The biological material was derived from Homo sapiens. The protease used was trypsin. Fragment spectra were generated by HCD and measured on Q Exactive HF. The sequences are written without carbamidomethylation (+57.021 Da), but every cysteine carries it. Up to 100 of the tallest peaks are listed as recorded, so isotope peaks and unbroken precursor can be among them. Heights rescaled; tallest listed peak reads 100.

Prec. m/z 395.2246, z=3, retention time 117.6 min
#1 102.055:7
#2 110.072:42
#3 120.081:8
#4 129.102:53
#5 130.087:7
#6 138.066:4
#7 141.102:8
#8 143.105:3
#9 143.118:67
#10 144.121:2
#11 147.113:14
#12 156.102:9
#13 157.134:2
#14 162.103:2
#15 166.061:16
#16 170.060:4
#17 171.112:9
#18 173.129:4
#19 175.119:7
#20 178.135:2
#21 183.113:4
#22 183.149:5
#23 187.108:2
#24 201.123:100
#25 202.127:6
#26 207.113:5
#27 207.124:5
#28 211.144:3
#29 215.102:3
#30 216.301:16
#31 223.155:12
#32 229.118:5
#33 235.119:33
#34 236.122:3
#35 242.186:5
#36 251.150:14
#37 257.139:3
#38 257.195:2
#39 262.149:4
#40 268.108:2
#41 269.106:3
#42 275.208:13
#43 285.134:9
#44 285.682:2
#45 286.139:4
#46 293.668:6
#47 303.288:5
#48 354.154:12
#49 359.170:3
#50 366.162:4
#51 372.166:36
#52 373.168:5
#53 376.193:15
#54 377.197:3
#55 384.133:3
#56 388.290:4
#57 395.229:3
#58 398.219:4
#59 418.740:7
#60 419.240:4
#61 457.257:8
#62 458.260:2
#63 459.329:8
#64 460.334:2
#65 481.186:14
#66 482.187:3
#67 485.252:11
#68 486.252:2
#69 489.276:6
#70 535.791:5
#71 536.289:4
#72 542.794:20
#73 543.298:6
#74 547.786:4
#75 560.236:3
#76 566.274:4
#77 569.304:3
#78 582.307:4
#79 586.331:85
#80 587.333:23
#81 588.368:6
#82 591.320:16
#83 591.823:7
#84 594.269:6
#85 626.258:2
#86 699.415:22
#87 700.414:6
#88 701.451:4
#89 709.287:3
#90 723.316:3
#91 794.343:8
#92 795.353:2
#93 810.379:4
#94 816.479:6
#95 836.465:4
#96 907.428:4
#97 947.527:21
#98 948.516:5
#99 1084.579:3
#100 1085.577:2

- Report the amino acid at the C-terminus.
  It is arginine (R).

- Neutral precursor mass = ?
  Take the m/z, subtract 1.00728, multiply what remains by 3, and you get 1182.652 Da.

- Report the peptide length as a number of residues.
  Number of residues: 10.

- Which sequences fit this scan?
  #1 ISFHLPINSR (firm)

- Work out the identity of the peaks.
  175.119  y1
262.149  y2
376.193  y3
489.276  y4
586.331  y5
293.668  y5(2+)
699.415  y6
418.740  y7(2+)
535.791  y9(2+)
201.123  b2
485.252  b4
359.170  y3-17
569.304  y5-17
183.113  b2-18
173.129  a2
457.257  a4
354.154  int(SFH-18)
372.166  int(SFH)
398.219  int(FHL)
110.072  imm H
120.081  imm F
202.127  b2+i
373.168  int(SFH)+i
377.197  y3+i
419.240  y7(2+)+i
458.260  a4+i
486.252  b4+i
536.289  y9(2+)+i
587.333  y5+i
700.414  y6+i